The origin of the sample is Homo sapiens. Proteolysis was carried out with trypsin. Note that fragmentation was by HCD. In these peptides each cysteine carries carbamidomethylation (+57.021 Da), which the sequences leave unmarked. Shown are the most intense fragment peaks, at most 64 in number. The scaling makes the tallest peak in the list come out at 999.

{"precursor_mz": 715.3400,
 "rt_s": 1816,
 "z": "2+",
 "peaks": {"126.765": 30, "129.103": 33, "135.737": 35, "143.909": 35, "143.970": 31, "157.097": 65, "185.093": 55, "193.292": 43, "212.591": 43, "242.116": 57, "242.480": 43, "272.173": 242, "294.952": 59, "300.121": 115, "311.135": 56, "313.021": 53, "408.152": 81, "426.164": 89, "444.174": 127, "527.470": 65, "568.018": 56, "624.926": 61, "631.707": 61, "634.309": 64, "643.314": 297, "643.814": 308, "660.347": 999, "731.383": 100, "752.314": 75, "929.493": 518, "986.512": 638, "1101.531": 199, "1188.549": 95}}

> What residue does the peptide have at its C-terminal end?
Arginine, written R.

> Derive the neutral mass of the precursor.
A neutral mass of 1428.665 Da follows from (m/z − 1.00728) × 2.

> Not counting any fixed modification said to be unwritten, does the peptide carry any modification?
No reportable modification.

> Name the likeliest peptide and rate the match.
1) SGPSDGPTAPYQPR (high, 99%)

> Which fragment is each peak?
int. PS-28 157.097
int. PS 185.093
b3 242.116
y2 272.173
int. PSD 300.121
b4-18 311.135
b5-18 426.164
b5 444.174
y12-18^2+ 634.309
y12^2+ 643.314
y12^2+ M+1 643.814
y5 660.347
y6 731.383
b9-18 752.314
y8 929.493
y9 986.512
y10 1101.531
y11 1188.549